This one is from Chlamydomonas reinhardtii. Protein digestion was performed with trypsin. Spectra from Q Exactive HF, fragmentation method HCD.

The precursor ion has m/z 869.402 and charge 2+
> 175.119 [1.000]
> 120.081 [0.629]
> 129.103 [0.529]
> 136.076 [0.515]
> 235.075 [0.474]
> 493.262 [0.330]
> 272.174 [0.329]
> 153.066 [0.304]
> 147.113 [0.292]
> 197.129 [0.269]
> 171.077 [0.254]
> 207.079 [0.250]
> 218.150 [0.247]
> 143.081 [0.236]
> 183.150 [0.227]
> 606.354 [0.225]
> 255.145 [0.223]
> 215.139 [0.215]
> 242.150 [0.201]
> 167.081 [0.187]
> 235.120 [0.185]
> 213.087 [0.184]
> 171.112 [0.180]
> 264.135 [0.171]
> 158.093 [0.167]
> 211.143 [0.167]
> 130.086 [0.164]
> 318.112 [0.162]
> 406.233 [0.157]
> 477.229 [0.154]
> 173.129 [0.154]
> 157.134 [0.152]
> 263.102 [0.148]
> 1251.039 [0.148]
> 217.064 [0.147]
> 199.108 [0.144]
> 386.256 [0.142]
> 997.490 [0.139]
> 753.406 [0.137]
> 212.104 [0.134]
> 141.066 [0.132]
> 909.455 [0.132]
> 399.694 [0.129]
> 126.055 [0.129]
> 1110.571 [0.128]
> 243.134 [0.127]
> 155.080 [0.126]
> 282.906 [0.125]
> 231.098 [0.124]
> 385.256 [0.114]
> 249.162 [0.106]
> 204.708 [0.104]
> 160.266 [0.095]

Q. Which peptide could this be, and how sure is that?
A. M(ox)STEYLEDFLSSTAK
How sure: 99%
Could also be: -

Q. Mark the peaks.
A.
120.081	imm(F)
129.103	y1-H2O
130.086	y1-NH3
136.076	imm(Y)
147.113	y1
171.077	b2-CH4SO
207.079	a2
217.064	b2-H2O
218.150	y2
235.075	b2
318.112	b3-H2O
406.233	y4
493.262	y5
997.490	y9
1110.571	y10

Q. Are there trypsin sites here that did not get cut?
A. Zero.

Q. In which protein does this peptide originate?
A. Dynein gamma chain, flagellar outer arm (ODA2, Q39575), residues 140 to 154; the same sequence is also encoded elsewhere (other genes: 1).

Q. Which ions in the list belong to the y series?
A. y1, y2, y4, y5, y9 and y10.